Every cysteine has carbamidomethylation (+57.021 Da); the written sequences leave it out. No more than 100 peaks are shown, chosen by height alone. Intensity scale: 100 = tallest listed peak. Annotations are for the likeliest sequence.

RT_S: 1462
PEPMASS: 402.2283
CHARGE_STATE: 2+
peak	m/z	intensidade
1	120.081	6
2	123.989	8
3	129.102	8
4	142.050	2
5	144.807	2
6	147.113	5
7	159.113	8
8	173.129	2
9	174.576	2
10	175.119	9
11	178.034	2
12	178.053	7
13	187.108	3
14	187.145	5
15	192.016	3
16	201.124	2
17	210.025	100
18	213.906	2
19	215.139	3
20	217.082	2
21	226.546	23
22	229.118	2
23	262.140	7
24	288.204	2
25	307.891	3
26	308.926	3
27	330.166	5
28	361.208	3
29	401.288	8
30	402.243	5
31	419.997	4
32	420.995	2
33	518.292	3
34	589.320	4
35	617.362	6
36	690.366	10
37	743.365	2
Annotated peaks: 147.113 = y(1)+ +K, 262.140 = y(2)+ +D, 361.208 = y(3)+ +V, 589.320 = y(5)+ +DL, 690.366 = y(6)+ +T, 215.139 = b(2)+ +IT, 330.166 = b(3)+ +D, 129.102 = y(1)-H2O+, 187.145 = a(2)+
Top candidate: ITDLVDK, high
Modifications: none
Molecular formula: C35H62N8O13
Share of listed intensity explained: 18%
Bonds covered: 6 of 6
Observed mass: 802.442 Da

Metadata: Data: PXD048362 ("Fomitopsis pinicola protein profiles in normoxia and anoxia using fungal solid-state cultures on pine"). Derived from Fomitopsis pinicola. The digestion used trypsin. For these measurements the instrument was Orbitrap Exploris 480.